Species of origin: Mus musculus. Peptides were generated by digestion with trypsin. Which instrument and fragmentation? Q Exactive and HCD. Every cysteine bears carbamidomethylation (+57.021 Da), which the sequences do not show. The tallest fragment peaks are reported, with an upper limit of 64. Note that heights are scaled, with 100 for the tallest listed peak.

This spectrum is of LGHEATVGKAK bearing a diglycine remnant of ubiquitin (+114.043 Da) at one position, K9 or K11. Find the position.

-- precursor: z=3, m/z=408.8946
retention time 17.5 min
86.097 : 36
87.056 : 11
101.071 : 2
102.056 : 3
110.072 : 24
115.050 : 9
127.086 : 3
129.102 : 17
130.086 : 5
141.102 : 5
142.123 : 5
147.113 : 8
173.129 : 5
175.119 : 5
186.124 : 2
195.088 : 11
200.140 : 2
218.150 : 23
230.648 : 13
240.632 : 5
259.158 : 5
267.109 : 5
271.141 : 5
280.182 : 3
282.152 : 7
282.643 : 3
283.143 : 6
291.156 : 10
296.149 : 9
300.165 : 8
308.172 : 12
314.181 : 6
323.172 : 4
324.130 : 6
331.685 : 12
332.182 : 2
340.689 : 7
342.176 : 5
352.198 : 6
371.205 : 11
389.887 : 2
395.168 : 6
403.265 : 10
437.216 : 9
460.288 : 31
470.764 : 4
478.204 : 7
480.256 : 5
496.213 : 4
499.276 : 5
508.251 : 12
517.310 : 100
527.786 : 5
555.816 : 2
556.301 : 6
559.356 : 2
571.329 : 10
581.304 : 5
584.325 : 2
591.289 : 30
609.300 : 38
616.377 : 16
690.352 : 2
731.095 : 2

Evidence: y1 at 147.113 and y2 at 218.150. Fits K9. Does not fit K11. The site is K9: LGHEATVGK[GG]AK.

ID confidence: secure, 99%
Annotated peaks: 517.310 y4 | 609.300 b6 | 86.097 immonium L/I | 460.288 y3 | 591.289 b6-H2O | 110.072 immonium H | 218.150 y2 | 129.102 y1-H2O | 616.377 y5 | 230.648 y3++ | 308.172 b3 | 508.251 b5 | 195.088 internal GH | 371.205 internal GK[GG]A | 437.216 b4 | 296.149 b6-H2O++ | 147.113 y1 | 300.165 internal GK[GG] | 324.130 internal GHE | 395.168 internal GHEA | 314.181 internal K[GG]A | 556.301 y10++ | 130.086 y1-NH3 | 581.304 a6 | 527.786 y9++ | 259.158 y4++ | 267.109 internal HE | 480.256 a5 | 102.056 immonium E | 690.352 b7-H2O | 200.140 y2-H2O